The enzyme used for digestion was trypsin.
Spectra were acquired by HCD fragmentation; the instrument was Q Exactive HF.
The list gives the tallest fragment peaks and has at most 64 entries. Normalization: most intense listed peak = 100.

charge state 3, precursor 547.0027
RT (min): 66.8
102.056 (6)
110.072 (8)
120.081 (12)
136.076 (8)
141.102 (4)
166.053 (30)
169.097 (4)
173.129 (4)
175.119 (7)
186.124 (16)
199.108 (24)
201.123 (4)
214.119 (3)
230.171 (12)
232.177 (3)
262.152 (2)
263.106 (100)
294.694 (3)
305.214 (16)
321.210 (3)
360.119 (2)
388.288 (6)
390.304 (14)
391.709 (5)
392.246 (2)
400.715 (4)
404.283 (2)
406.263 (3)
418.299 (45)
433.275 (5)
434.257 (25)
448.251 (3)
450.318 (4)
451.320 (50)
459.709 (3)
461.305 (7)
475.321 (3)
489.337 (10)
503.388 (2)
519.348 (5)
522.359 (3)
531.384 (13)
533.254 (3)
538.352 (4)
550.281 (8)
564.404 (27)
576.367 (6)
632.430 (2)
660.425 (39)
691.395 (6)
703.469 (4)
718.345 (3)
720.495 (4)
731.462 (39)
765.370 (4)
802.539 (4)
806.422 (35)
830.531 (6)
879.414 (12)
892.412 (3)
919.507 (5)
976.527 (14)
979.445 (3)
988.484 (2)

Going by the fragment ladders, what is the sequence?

With a charge of 3+, the precursor at m/z 547.0027 amounts to 1637.986 Da as a neutral molecule.

y ladder, starting at 19.018 for water plus a proton, read from the C-terminus:
y1 451.320: +432.302 = K(+304.21)
y2 564.404: +113.084 = L/I
y ion 720.495: +156.091 = possibly R, or G + V (order not shown)
Remaining mass between the last y ion and MH+: 918.50 = unidentified residues

Stepping through the b ions from the N-terminus, beginning from a proton (1.007):
b1 418.299: +417.292 = L/I with the terminal +304.21
b2 489.337: +71.038 = A
b3 576.367: +87.030 = S
b4 691.395: +115.028 = D
b5 806.422: +115.027 = D
b6 919.507: +113.085 = L/I
b7 976.527: +57.020 = G
Mass difference, last b ion to MH+ minus H2O: 644.46 = unidentified residues

Between the cleavages of b 976.527 and y 564.404, by the precursor mass: 99.07 = V

Match = (tmtpro)-IASDDLGVIK(tmtpro), mass (calc.) = 1637.985 Da. The steps do not tell L from I, so the letters chosen there are not shown by the ladders.

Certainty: very strong
Annotation:
mz,ion
451.320,y1
564.404,y2
720.495,y4
418.299,b1
489.337,b2
576.367,b3
691.395,b4
806.422,b5
919.507,b6
976.527,b7
703.469,y4-NH3
390.304,a1
305.214,whole tag